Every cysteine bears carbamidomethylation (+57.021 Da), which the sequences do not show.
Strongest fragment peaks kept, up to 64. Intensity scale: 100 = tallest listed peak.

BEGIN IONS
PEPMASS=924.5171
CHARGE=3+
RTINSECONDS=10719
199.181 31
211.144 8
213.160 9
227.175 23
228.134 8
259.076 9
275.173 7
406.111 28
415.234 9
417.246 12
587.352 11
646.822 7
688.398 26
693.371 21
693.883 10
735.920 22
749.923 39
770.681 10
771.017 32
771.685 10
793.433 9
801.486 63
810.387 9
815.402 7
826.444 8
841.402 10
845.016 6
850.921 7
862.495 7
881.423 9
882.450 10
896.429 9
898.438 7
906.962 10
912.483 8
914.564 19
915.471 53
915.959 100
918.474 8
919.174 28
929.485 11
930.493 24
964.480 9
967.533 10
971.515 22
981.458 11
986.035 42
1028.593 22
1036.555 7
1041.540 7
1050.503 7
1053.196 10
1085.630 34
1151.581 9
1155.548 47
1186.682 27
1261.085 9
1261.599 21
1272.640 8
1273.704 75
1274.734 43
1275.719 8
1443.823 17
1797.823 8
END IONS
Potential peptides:
1. ILESDRKEPLFGISTGNIITGLAAGAK, 99%
PTMs: none
Formula: C123H207N33O39
Calculated monoisotopic mass: 2770.5229 Da
Cleavages seen: 14 of 26
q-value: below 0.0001
Source protein: Carbamoyl-phosphate synthase [ammonia], mitochondrial (Cps1, Q8C196)
Residues: 281-307
Species: Mus musculus
Measured neutral mass: 2770.529 Da
Labelled peaks:
a2 199.181
int(PL) 211.144
b2 227.175
int(NI) 228.134
y3 275.173
int(PLFG) 415.234
y5 417.246
y7 587.352
y8 688.398
b12^2 693.371
b13^2 749.923
b14^2 793.433
y9 801.486
y10 914.564
b17^2 929.485
b8 971.515
b18^2 986.035
y11 1028.593
y12 1085.630
y13 1186.682
y14 1273.704
y16 1443.823

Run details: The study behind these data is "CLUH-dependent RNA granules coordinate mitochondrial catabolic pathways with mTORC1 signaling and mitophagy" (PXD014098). The sample is from Mus musculus. Sample conditions: material: primary hepatocytes; genotype: liver-specific Cluh knockout. Proteins were cut into peptides with trypsin. The fragmentation method was HCD, and the measurements were made on Q Exactive.